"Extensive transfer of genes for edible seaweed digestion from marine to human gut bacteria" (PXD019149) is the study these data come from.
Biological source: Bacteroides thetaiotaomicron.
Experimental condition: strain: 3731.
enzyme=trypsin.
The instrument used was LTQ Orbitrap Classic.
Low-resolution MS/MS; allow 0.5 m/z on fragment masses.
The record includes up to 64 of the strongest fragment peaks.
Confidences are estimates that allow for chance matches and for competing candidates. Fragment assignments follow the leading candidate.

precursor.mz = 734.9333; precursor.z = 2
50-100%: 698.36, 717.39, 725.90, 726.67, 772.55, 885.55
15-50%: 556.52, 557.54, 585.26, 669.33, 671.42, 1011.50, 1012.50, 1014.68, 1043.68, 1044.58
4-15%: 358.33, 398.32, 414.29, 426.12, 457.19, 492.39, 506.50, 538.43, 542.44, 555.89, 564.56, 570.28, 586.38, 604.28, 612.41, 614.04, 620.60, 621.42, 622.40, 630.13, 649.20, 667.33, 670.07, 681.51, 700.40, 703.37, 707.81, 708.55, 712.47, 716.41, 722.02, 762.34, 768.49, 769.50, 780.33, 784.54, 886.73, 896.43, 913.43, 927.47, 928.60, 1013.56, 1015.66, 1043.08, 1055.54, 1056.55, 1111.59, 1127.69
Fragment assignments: y5 (556.52), y6 (671.42), y7 (784.54), y8 (885.55), y9 (1014.68), y10 (1127.69), y10++ (564.56), y11++ (614.04), b8 (913.43), y5-H2O (538.43), b6-H2O (667.33), precursor-H2O++ (725.90), y5 iso1 (557.54), y8 iso1 (886.73), y9 iso1 (1015.66)
Best candidate: ELVLETIDPLKAK 0.99
Molecular formula: C67H117N15O21; Precursor error: -1.9 ppm; Matched intensity: 29%; Bond coverage: 7 of 12; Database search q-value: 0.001; From protein: 4-deoxy-L-threo-5-hexosulose-uronate ketol-isomerase 2 (kduI2, Q8A0B5); Taxon: Bacteroides thetaiotaomicron; Order not fixed by the main ion series: E1-L2, P9-K13